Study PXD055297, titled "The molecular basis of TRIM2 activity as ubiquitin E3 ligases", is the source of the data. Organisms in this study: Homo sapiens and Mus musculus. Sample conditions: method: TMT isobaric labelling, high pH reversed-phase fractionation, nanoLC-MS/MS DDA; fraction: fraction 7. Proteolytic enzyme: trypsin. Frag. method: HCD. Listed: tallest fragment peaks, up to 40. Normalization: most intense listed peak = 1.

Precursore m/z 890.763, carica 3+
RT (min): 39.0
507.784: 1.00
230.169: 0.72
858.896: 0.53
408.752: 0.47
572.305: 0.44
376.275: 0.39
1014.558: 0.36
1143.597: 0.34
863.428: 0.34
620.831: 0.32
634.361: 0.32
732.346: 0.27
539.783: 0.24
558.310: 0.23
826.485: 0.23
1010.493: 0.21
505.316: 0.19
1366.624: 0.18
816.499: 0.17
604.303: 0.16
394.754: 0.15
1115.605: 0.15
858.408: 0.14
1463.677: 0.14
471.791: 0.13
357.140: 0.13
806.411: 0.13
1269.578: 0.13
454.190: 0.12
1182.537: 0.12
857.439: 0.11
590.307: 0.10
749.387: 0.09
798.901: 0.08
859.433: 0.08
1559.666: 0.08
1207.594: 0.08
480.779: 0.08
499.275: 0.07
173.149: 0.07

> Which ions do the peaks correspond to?
376.275 (y1 +K(tmt)) | 505.316 (y2 +E) | 634.361 (y3 +E) | 749.387 (y4 +D) | 806.411 (y5 +G) | 863.428 (y6 +G) | 1010.493 (y7 +F) | 1182.537 (y9 +GD) | 1269.578 (y10 +S) | 1366.624 (y11 +P) | 1463.677 (y12 +P) | 732.346 (y12^2+) | 816.499 (b3 +(tmt)-K(tmt)ND) | 408.752 (b3^2+) | 539.783 (b5^2+ +M(ox)D) | 1207.594 (b6 +E) | 604.303 (b6^2+) | 1014.558 (b5-64) | 1143.597 (b6-64) | 357.140 (internal PSGD) | 454.190 (internal PPSGD) | 230.169 (cleaved tag)

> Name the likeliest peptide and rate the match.
1. (tmt)-K(tmt)NDM(ox)DEPPSGDFGGDEEK(tmt) (confident)